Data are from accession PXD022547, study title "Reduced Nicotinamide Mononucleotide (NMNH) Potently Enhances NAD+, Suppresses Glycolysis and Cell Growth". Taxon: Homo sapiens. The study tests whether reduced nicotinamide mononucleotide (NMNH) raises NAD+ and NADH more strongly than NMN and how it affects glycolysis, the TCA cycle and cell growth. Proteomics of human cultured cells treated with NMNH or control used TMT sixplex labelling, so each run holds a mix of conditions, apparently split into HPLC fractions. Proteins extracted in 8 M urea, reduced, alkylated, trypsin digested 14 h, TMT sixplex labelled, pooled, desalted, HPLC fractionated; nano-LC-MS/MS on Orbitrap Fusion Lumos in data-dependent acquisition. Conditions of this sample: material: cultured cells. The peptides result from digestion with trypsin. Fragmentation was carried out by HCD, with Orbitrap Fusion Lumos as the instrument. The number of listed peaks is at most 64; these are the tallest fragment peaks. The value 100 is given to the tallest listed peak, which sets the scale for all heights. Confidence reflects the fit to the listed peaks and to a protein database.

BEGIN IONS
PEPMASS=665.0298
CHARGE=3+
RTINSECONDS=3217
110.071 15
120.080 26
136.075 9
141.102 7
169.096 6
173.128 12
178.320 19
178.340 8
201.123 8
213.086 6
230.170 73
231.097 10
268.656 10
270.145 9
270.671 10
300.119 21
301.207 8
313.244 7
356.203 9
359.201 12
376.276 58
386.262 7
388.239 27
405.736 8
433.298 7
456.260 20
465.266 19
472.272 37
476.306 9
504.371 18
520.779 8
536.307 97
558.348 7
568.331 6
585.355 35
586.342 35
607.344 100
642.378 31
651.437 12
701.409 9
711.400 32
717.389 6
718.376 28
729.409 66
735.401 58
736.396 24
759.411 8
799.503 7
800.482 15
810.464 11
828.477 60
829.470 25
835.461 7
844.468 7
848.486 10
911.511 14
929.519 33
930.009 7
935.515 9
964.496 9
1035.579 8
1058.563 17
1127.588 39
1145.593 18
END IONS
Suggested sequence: (tmt)-NQIGSVTESLQAC(cam)K(tmt)
Probability correct: 0.65
Other candidates: (tmt)-NQIGSVTESIQAC(cam)K(tmt) (0.35)
The I/L forms fit the peaks equally well.
What each peak is, taking the likeliest candidate:
m/z 173.128: int(VT-CO)
m/z 201.123: int(VT)
m/z 213.086: int(TE-H2O)
m/z 230.170: intact tag
m/z 231.097: int(TE)
m/z 268.656: y2++
m/z 376.276: y1
m/z 472.272: b2
m/z 536.307: y2
m/z 568.331: b3-NH3
m/z 585.355: b3
m/z 607.344: y3
m/z 642.378: b4
m/z 701.409: a5
m/z 711.400: b5-H2O
m/z 717.389: y4-H2O
m/z 718.376: y4-NH3
m/z 729.409: b5
m/z 735.401: y4
m/z 800.482: a6
m/z 810.464: b6-H2O
m/z 828.477: b6
m/z 848.486: y5
m/z 911.511: b7-H2O
m/z 929.519: b7
m/z 935.515: y6
m/z 1058.563: b8
m/z 1127.588: b9-H2O
m/z 1145.593: b9